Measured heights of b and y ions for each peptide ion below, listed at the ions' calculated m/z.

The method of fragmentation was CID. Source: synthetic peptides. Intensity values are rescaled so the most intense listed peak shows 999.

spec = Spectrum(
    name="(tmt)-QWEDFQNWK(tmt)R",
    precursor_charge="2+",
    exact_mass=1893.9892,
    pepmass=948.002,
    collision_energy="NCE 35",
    mz=np.array([358.229, 532.377, 544.308, 554.317, 611.830, 673.351, 676.351, 718.456, 769.391, 788.378, 832.499, 860.946, 935.446, 960.558, 1063.505, 1107.626, 1177.548, 1222.653, 1351.696, 1363.627, 1537.775, 1720.885]),
    abundance=np.array([160, 50, 80, 150, 60, 180, 20, 90, 230, 999, 70, 190, 30, 30, 60, 929, 70, 180, 80, 60, 150, 120]),
    annotation=["b1", "y2", "b2", "y6++", "y7++", "b3", "y8++", "y3", "y9++", "b4", "y4", "b9++", "b5", "y5", "b6", "y6", "b7", "y7", "y8", "b8", "y9", "b9"]
)

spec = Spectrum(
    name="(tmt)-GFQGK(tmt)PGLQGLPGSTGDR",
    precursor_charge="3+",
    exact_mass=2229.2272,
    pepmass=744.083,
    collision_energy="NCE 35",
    mz=np.array([287.192, 345.164, 434.260, 448.215, 488.803, 535.247, 537.329, 562.319, 565.840, 592.269, 619.340, 622.382, 627.826, 686.411, 689.321, 714.922, 771.464, 802.405, 806.454, 819.990, 834.965, 848.501, 859.427, 892.017, 898.994, 942.541, 971.052, 972.529, 976.598, 987.485, 1028.565, 1100.569, 1157.591, 1243.756, 1254.644, 1371.815, 1428.836, 1541.920]),
    abundance=np.array([40, 10, 60, 20, 619, 20, 30, 80, 170, 40, 60, 310, 100, 280, 569, 529, 999, 50, 30, 50, 130, 70, 220, 40, 100, 40, 60, 70, 160, 100, 939, 30, 30, 20, 280, 10, 10, 80]),
    annotation=["b1", "y7++", "b2", "y4", "b5++", "y5", "b6++", "b3", "b7++", "y6", "b4", "b8++", "y13++", "b9++", "y7", "b10++", "b11++", "y8", "y14++", "b12++", "y15++", "b13++", "y9", "b14++", "y16++", "b15++", "b16++", "y17++", "b5", "y10", "b17++", "y11", "y12", "b8", "y13", "b9", "b10", "b11"]
)

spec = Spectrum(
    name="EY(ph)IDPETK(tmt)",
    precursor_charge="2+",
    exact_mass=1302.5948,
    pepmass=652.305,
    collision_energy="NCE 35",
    mz=np.array([352.213, 373.080, 376.276, 409.727, 466.269, 477.323, 486.164, 587.783, 601.191, 606.366, 703.419, 818.446, 827.286, 928.334, 931.530]),
    abundance=np.array([100, 70, 220, 40, 20, 270, 80, 30, 220, 40, 999, 260, 20, 30, 110]),
    annotation=["y4++", "b2", "y1", "y5++", "y6++", "y2", "b3", "y7++", "b4", "y3", "y4", "y5", "b6", "b7", "y6"]
)

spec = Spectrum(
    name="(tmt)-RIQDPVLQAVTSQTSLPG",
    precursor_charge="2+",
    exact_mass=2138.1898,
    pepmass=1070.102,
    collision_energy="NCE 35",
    mz=np.array([386.271, 499.355, 625.875, 627.414, 675.409, 725.933, 742.441, 769.449, 790.394, 833.478, 839.494, 884.002, 889.463, 927.518, 938.562, 960.500, 984.060, 1032.586, 1051.646, 1179.705, 1250.742, 1349.810, 1397.763, 1450.858, 1537.890, 1665.948, 1967.112]),
    abundance=np.array([13, 13, 38, 38, 64, 64, 640, 26, 13, 128, 13, 243, 26, 448, 77, 77, 999, 51, 128, 90, 64, 128, 26, 51, 26, 26, 26]),
    annotation=["b1", "b2", "b9++", "b3", "b10++", "b11++", "b4", "b12++", "y8", "b13++", "b5", "b14++", "y9", "b15++", "b6", "y10", "b16++", "b17++", "b7", "b8", "b9", "b10", "y14", "b11", "b12", "b13", "b16"]
)

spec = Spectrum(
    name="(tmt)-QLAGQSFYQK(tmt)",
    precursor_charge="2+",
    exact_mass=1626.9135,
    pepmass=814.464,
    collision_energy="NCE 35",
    mz=np.array([358.229, 376.276, 471.313, 504.334, 542.350, 543.793, 599.371, 667.398, 727.430, 901.498, 961.530, 1029.557, 1086.578, 1124.594, 1157.615, 1252.652, 1270.699]),
    abundance=np.array([919, 410, 809, 310, 689, 100, 230, 569, 739, 679, 250, 230, 979, 290, 999, 350, 929]),
    annotation=["b1", "y1", "b2", "y2", "b3", "y7++", "b4", "y3", "b5", "y5", "b7", "y6", "y7", "b8", "y8", "b9", "y9"]
)